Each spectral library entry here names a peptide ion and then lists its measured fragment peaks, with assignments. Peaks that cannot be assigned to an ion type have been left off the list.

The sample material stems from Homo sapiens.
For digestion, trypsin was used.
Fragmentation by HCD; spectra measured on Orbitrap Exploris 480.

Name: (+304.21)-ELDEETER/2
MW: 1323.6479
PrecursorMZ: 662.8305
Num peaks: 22
112.087 13 immonium R-NH3
158.092 15 y1-NH3
175.119 100 y1
203.103 6 int ET-CO
231.097 12 int ET
245.077 7 int DE
287.135 9 y2-NH3
304.161 9 y2
305.214 8 whole tag
358.161 5 int LDE
388.182 9 y3-NH3
405.209 34 y3
406.262 7 a1
434.257 22 b1
534.252 27 y4
547.340 9 b2
645.284 9 y5-H2O
761.295 5 y6-NH3
778.320 8 y6
791.410 24 b4
891.404 26 y7
920.453 14 b5
Estimated probability: 0.99

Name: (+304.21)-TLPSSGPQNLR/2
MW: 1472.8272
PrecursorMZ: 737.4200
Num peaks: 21
175.119 44 y1
288.203 9 y2
305.214 19 whole tag
378.267 12 a1
385.219 14 y3-NH3
406.262 70 b1
491.351 14 a2
501.336 10 b2-H2O
519.346 48 b2
554.256 9 int PSSGPQ
610.331 10 y5-NH3
627.357 11 y5
684.378 14 y6
703.430 10 b4
771.411 12 y7
790.464 11 b5
847.483 22 b6
858.442 10 y8
938.469 22 y9-NH3
955.495 100 y9
1068.580 29 y10
Estimated probability: 0.99

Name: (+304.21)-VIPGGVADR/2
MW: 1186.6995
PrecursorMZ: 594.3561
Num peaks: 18
112.087 10 immonium R-NH3
158.092 13 y1-NH3
175.119 100 y1
212.103 12 int PGG
273.119 10 y2-NH3
305.214 25 whole tag
311.171 14 int PGGV
344.156 7 y3-NH3
376.287 17 a1
382.209 10 int PGGVA
404.283 50 b1
497.235 18 int PGGVAD
517.367 39 b2
654.320 22 y7-NH3
671.347 39 y7
728.462 16 b5
767.404 5 y8-NH3
784.431 15 y8
Estimated probability: 0.99